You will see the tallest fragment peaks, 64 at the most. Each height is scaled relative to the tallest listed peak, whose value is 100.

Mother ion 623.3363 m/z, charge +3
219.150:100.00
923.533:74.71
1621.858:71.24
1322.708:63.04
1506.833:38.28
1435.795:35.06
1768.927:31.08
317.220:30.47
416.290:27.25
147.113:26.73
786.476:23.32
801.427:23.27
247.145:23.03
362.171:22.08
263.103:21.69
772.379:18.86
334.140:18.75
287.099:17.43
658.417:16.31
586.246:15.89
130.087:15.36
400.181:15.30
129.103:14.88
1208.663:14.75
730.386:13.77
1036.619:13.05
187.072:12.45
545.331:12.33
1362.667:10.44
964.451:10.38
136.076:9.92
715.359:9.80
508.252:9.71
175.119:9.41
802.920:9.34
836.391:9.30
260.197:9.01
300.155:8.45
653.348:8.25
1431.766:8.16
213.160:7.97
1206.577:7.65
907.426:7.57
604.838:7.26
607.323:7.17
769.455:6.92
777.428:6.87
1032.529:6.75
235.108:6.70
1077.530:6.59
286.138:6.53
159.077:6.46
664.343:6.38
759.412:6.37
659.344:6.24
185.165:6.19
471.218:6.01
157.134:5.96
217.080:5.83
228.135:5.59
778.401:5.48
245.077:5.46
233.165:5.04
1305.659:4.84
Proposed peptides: {"VFDALND[Carbamidomethyl]IHQLEVGIK": "high"}
Modified residues: carbamidomethylation on D7
Elemental formula: C84H134N22O26
Error: +1.7 ppm
Intensity explained: 77%
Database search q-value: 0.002
Protein: Pyruvate carboxylase (SMACR_05967, A0A8S8ZUM7)
Position in protein: 649-664
Protein's organism: Sordaria macrospora
Residues the ladder does not order: none
Ions assigned: 129.103 is y1-18; 130.087 is y1-17; 147.113 is y1; 159.077 is int. DA-28; 187.072 is int. DA; 219.150 is a2; 228.135 is int. LN; 235.108 is int. FD-28; 247.145 is b2; 260.197 is y2; 263.103 is int. FD; 286.138 is int. D[Carbamidomethyl]I; 287.099 is int. ND[Carbamidomethyl]; 300.155 is int. DAL; 317.220 is y3; 334.140 is int. FDA; 362.171 is b3; 400.181 is int. LND[Carbamidomethyl]; 416.290 is y4; 471.218 is int. ALND[Carbamidomethyl]; 508.252 is int. HQLE; 545.331 is y5; 604.838 is y10(2+); 653.348 is y11-17(2+); 658.417 is y6; 769.455 is y7-17; 786.476 is y7; 802.920 is y14-17(2+); 923.533 is y8; 1036.619 is y9; 1208.663 is y10; 1305.659 is b11-18; 1322.708 is y11; 1435.795 is y12; 1506.833 is y13; 1621.858 is y14; 1768.927 is y15

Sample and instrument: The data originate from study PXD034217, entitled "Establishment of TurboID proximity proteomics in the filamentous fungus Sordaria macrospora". The biological source of the sample is Sordaria macrospora. Conditions of this sample: material: mycelium; medium: Sordaria Westergaard's medium with 50 nM biotin and 40 mg/L arginine; time: 4 days growth; treatment: biotin boost 10 µM, 30 min; extract: biotin affinity purification (Strep-Tactin). The proteins had been digested by trypsin. The experiment used Q Exactive HF as its mass spectrometer. Processing: isotope clusters collapsed and converted to charge 1; other peaks left as measured.